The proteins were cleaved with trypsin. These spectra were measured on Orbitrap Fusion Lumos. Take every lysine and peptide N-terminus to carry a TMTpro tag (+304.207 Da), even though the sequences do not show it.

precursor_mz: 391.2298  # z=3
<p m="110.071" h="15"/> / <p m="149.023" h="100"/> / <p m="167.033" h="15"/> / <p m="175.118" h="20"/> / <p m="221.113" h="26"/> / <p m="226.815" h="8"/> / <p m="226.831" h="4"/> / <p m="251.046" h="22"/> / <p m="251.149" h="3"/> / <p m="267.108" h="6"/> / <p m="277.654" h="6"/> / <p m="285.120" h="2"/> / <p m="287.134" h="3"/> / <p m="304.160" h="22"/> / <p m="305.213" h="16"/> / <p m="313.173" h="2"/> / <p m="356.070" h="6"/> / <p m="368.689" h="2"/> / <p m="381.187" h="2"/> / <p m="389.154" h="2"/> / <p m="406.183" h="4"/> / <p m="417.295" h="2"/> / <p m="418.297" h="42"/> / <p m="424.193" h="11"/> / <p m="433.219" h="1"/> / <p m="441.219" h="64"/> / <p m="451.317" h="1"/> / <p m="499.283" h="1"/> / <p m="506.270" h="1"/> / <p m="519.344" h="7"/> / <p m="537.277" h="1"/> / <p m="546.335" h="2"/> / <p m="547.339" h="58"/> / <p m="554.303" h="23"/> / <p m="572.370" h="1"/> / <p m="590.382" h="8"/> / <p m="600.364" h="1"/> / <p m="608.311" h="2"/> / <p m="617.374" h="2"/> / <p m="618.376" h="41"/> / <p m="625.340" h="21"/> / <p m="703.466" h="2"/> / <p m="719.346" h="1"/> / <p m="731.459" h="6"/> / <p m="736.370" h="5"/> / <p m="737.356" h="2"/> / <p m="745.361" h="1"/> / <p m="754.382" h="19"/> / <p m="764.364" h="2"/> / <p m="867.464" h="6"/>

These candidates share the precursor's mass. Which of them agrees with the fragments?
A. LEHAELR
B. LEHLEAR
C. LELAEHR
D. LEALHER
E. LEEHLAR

Choice D, LEALHER. b and y ions matched in the spectrum: 7 for A, 7 for B, 10 for C, 14 for D and 7 for E.

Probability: 99%
Marked peaks: H immonium (110.071); y1 (175.118); y3++ (221.113); internal LH (251.149); internal HE (267.108); y4++ (277.654); y2-NH3 (287.134); y2 (304.160); tag ion (305.213); y5++ (313.173); y6-H2O++ (368.689); b1 (418.297); y3-NH3 (424.193); y3 (441.219); b6++ (499.283); a2 (519.344); y4-NH3 (537.277); b2 (547.339); y4 (554.303); a3 (590.382); b3-H2O (600.364); y5-NH3 (608.311); b3 (618.376); y5 (625.340); a4 (703.466); b4 (731.459); y6-H2O (736.370); y6-NH3 (737.356); y6 (754.382)